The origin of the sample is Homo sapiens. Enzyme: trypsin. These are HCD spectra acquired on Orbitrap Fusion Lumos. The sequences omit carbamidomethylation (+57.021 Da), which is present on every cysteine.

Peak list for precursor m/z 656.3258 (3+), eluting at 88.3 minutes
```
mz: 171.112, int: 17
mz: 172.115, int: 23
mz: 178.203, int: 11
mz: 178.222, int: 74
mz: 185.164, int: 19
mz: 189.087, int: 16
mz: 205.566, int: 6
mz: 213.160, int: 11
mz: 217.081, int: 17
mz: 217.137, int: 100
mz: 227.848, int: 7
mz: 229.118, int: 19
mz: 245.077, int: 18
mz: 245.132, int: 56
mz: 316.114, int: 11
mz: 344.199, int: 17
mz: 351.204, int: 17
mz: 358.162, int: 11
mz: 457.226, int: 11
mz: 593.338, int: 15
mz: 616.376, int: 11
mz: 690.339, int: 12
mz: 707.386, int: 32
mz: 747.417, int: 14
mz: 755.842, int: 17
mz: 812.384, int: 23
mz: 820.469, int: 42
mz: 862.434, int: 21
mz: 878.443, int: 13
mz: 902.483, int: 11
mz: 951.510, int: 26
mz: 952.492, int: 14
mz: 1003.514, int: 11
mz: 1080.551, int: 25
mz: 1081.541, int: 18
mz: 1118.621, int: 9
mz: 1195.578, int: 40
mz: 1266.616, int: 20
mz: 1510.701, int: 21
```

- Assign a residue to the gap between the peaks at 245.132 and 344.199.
  The peaks are 99.067 apart, matching valine (V) with residue mass 99.068.

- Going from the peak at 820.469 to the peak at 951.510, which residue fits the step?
  A residue mass of 131.040, that of methionine (M), matches the observed gap of 131.041.

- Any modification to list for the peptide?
  Affirmative: a diglycine remnant of ubiquitin on K13.

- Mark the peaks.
  351.204 [y3 +GFK], 593.338 [y4 +K[+114.0429]], 707.386 [y5 +N], 820.469 [y6 +L], 951.510 [y7 +M], 1080.551 [y8 +E], 1195.578 [y9 +D], 1266.616 [y10 +A], 1510.701 [y12 +DE], 755.842 [y12^2], 812.384 [y13^2 +L], 245.132 [b2 +ML], 344.199 [b3 +V], 217.137 [a2], 185.164 [internal LV-CO], 213.160 [internal LV], 217.081 [internal DE-CO], 229.118 [internal LD], 245.077 [internal DE], 316.114 [internal DEA], 358.162 [internal LDE], 457.226 [internal VLDE]

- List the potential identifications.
    MLVLDEADEMLNK[+114.0429]GFK 99%